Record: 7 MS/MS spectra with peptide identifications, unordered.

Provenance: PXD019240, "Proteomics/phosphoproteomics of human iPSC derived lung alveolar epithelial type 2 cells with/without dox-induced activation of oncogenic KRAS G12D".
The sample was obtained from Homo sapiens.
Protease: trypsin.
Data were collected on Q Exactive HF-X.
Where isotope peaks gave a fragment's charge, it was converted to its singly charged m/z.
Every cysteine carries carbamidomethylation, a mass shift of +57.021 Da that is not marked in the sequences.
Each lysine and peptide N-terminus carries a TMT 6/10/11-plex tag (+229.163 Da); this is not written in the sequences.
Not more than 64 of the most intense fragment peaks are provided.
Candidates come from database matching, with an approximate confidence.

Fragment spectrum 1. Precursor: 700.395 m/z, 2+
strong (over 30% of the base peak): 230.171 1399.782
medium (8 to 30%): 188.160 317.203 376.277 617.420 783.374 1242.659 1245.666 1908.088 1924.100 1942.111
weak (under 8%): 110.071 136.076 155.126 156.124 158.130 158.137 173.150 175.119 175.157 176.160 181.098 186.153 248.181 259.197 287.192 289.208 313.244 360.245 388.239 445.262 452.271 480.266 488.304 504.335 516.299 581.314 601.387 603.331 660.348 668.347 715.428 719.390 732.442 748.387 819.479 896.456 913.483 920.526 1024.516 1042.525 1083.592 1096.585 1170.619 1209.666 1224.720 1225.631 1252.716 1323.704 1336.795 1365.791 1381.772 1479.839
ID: SYTSDLQK, probability 99%
Interpreted peaks:
- 376.277: y1
- 504.335: y2
- 617.420: y3
- 732.442: y4
- 819.479: y5
- 920.526: y6
- 1083.592: y7
- 317.203: b1
- 480.266: b2
- 581.314: b3
- 668.347: b4
- 783.374: b5
- 896.456: b6
- 1024.516: b7
- 289.208: a1
- 452.271: a2
- 1399.782: precursor
- 136.076: Y immonium
- 230.171: tag ion

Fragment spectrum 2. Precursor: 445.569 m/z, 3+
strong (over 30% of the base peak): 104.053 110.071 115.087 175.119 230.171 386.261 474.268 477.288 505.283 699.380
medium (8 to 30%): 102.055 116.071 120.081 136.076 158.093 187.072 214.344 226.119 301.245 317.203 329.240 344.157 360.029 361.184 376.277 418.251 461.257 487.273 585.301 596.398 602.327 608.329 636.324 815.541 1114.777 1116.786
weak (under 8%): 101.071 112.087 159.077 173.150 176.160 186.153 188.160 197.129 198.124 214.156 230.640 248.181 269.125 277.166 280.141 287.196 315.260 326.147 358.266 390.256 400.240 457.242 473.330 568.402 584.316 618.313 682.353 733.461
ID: STSMPQLGER, probability 99%
Interpreted peaks:
- 175.119: y1
- 361.184: y3
- 474.268: y4
- 602.327: y5
- 699.380: y6
- 317.203: b1
- 418.251: b2
- 505.283: b3
- 636.324: b4
- 158.093: y1-NH3
- 344.157: y3-NH3
- 457.242: y4-NH3
- 584.316: y5-H2O
- 585.301: y5-NH3
- 682.353: y6-NH3
- 400.240: b2-H2O
- 487.273: b3-H2O
- 618.313: b4-H2O
- 390.256: a2
- 477.288: a3
- 608.329: a4
- 159.077: GE-CO internal
- 187.072: GE internal
- 198.124: PQ-CO internal
- 226.119: PQ internal
- 101.071: Q immonium
- 102.055: E immonium
- 104.053: M immonium
- 112.087: R-NH3 immonium
- 230.171: tag ion

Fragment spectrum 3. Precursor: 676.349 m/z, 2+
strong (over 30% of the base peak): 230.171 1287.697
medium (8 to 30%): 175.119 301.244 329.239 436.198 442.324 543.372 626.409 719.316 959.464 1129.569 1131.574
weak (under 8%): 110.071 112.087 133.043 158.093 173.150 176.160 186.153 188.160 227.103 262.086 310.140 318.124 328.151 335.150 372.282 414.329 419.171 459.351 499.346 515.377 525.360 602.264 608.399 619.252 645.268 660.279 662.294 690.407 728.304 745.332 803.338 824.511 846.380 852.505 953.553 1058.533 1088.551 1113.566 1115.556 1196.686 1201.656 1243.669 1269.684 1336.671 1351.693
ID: VLTM[Oxidation]PETCR, probability 99%
Interpreted peaks:
- 175.119: y1
- 335.150: y2
- 436.198: y3
- 662.294: y5
- 329.239: b1
- 442.324: b2
- 543.372: b3
- 690.407: b4
- 158.093: y1-NH3
- 318.124: y2-NH3
- 419.171: y3-NH3
- 645.268: y5-NH3
- 745.332: y6-CH4SO
- 846.380: y7-CH4SO
- 959.464: y8-CH4SO
- 525.360: b3-H2O
- 626.409: b4-CH4SO
- 852.505: b6-CH4SO
- 953.553: b7-CH4SO
- 301.244: a1
- 414.329: a2
- 515.377: a3
- 1351.693: precursor
- 310.140: PET-H2O internal
- 328.151: PET internal
- 112.087: R-NH3 immonium
- 133.043: C(cam) immonium
- 230.171: tag ion

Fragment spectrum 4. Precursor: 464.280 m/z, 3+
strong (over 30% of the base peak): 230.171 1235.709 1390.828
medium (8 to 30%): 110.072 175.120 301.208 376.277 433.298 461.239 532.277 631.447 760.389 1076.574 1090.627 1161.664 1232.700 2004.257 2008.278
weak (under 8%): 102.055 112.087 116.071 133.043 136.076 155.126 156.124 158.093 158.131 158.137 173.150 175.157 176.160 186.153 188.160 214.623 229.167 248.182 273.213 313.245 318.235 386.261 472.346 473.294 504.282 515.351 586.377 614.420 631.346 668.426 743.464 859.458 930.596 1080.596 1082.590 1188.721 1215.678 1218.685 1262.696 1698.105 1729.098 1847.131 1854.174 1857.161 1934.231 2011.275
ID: ACAVEVKR, probability 99%
Interpreted peaks:
- 175.120: y1
- 631.447: y3
- 930.596: y6
- 1090.627: y7
- 301.208: b1
- 461.239: b2
- 532.277: b3
- 631.346: b4
- 760.389: b5
- 859.458: b6
- 158.093: y1-NH3
- 515.351: y2-NH3
- 614.420: y3-NH3
- 743.464: y4-NH3
- 273.213: a1
- 504.282: a3
- 1390.828: precursor
- 586.377: EVK internal
- 102.055: E immonium
- 112.087: R-NH3 immonium
- 133.043: C(cam) immonium
- 230.171: tag ion

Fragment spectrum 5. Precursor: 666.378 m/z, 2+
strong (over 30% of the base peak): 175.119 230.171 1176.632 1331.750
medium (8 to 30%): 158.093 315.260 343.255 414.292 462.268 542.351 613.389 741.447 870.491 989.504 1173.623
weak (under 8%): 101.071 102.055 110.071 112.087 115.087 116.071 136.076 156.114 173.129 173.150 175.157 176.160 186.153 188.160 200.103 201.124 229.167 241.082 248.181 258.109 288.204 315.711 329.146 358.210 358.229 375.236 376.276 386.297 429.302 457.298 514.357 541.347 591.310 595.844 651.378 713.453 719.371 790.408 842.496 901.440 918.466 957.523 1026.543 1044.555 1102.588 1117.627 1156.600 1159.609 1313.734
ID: LAQAQESSLR, probability 99%
Interpreted peaks:
- 175.119: y1
- 288.204: y2
- 375.236: y3
- 462.268: y4
- 591.310: y5
- 719.371: y6
- 790.408: y7
- 918.466: y8
- 989.504: y9
- 343.255: b1
- 414.292: b2
- 542.351: b3
- 613.389: b4
- 741.447: b5
- 870.491: b6
- 957.523: b7
- 1044.555: b8
- 158.093: y1-NH3
- 358.210: y3-NH3
- 901.440: y8-NH3
- 1026.543: b8-H2O
- 315.260: a1
- 386.297: a2
- 514.357: a3
- 713.453: a5
- 842.496: a6
- 1331.750: precursor
- 329.146: AQE internal
- 101.071: Q immonium
- 102.055: E immonium
- 112.087: R-NH3 immonium
- 230.171: tag ion

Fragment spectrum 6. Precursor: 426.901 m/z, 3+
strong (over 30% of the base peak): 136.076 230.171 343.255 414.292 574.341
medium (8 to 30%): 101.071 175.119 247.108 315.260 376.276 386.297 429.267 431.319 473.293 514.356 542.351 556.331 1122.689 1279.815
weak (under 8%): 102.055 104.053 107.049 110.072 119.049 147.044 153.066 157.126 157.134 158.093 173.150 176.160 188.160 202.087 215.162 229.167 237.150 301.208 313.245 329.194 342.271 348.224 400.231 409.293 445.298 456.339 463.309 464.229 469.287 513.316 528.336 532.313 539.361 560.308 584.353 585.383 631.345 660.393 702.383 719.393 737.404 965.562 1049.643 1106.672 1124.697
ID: AQMAALAAM[Oxidation]R, probability 90%
Interpreted peaks:
- 175.119: y1
- 464.229: y4
- 719.393: y7
- 301.208: b1
- 429.267: b2
- 560.308: b3
- 631.345: b4
- 702.383: b5
- 158.093: y1-NH3
- 153.066: y2-NH3++
- 329.194: y3-CH4SO
- 400.231: y4-CH4SO
- 513.316: y5-CH4SO
- 584.353: y6-CH4SO
- 532.313: a3
- 101.071: Q immonium
- 104.053: M immonium
- 230.171: tag ion

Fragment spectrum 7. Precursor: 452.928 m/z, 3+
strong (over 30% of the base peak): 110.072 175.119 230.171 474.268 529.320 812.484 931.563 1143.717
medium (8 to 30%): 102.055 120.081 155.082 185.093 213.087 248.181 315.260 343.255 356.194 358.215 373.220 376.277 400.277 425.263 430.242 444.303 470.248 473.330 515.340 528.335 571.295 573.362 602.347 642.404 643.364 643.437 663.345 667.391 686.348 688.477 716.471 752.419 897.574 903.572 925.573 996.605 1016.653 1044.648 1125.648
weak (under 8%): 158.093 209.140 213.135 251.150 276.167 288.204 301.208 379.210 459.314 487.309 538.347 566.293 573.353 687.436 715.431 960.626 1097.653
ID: LTAGVPDTPTR, probability 99%
Interpreted peaks:
- 175.119: y1
- 276.167: y2
- 373.220: y3
- 474.268: y4
- 686.348: y6
- 343.255: b1
- 444.303: b2
- 515.340: b3
- 158.093: y1-NH3
- 356.194: y3-NH3
- 315.260: a1
- 230.171: tag ion